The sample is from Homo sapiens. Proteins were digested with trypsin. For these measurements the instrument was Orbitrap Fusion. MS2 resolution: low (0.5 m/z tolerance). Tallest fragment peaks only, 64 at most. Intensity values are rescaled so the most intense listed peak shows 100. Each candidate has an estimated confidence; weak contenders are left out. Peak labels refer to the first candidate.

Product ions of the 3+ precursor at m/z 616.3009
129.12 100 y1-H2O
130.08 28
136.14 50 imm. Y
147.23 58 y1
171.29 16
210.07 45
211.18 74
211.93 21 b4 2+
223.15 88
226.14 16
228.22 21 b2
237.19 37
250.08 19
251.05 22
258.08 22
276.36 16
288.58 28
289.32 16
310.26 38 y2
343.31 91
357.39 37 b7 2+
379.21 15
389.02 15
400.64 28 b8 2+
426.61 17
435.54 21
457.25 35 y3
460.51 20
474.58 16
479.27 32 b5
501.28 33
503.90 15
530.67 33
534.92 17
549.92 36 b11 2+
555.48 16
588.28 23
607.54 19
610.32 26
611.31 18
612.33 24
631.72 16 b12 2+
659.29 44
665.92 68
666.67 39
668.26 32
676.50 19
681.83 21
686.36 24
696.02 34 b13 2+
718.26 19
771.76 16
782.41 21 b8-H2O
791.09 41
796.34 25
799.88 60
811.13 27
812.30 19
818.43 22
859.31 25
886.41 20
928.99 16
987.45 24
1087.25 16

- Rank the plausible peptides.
  ARPPGPHSSPNYEFYK
Est. probability: 99%
Other possibilities: nothing close

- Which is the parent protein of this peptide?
  Ephrin-B3 (EFNB3, Q15768), residues 65 to 80.

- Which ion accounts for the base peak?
  What appears at m/z 129.12 is y1-H2O, namely the last residue (K), charge 1+ after loss of water.